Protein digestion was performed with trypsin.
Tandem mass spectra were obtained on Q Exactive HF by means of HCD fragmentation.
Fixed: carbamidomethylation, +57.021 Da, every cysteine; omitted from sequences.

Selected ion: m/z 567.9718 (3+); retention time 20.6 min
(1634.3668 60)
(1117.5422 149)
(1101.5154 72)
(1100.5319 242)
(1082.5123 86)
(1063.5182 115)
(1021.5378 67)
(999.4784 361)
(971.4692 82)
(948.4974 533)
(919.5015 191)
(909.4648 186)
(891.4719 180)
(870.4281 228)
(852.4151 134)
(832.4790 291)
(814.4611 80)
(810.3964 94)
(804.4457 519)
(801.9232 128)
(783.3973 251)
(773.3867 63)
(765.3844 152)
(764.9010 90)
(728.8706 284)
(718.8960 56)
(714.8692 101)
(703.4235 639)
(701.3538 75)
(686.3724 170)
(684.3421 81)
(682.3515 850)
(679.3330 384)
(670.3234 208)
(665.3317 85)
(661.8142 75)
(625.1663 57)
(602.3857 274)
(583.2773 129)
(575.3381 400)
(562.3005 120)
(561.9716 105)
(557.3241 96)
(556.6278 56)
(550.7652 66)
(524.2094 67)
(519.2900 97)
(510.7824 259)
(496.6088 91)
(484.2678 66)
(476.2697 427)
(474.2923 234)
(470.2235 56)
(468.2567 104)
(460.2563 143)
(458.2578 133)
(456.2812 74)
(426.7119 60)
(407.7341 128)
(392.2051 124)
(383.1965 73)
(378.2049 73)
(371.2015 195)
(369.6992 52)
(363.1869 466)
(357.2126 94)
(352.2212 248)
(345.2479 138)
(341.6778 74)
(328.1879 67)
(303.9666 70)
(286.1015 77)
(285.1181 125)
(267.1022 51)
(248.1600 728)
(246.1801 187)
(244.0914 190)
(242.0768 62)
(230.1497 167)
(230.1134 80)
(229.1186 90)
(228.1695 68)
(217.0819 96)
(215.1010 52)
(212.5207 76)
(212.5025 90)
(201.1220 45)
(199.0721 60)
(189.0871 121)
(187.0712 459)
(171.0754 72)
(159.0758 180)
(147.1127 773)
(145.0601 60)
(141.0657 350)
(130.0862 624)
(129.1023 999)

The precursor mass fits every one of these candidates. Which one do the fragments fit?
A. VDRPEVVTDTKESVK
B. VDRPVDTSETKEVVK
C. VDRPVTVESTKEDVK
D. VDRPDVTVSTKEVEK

Choice B, VDRPVDTSETKEVVK.

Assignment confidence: 0.99
Peak labels: 147.1127 y1 | 246.1801 y2 | 345.2479 y3 | 474.2923 y4 | 602.3857 y5 | 703.4235 y6 | 352.2212 y6^2 | 832.4790 y7 | 919.5015 y8 | 460.2563 y8^2 | 510.7824 y9^2 | 496.6088 y13^3 | 801.9232 y14^2 | 215.1010 b2 | 371.2015 b3 | 468.2567 b4 | 682.3515 b6 | 341.6778 b6^2 | 783.3973 b7 | 392.2051 b7^2 | 870.4281 b8 | 999.4784 b9 | 1100.5319 b10 | 550.7652 b10^2 | 679.3330 b12^2 | 728.8706 b13^2 | 129.1023 y1-H2O | 130.0862 y1-NH3 | 228.1695 y2-H2O | 456.2812 y4-H2O | 814.4611 y7-H2O | 407.7341 y7-H2O^2 | 665.3317 b6-NH3 | 765.3844 b7-H2O | 383.1965 b7-H2O^2 | 852.4151 b8-H2O | 426.7119 b8-H2O^2 | 1082.5123 b10-H2O | 670.3234 b12-H2O^2 | 561.9716 precursor-H2O^3 | 562.3005 precursor-NH3^3 | 171.0754 internal TS-H2O | 189.0871 internal TS | 199.0721 internal DT-H2O | 201.1220 internal EV-CO | 217.0819 internal DT | 229.1186 internal EV | 230.1497 internal TK | 328.1879 internal EVV | 357.2126 internal KEV | 458.2578 internal TKEV
Likely co-fragmented peptide: ADGSTQVIDTK (2+, m/z 567.79): 187.0712 b2 | 244.0914 b3 | 248.1600 y2 | 363.1869 y3 | 476.2697 y4 | 575.3381 y5 | 804.4457 y7 | 891.4719 y8 | 948.4974 y9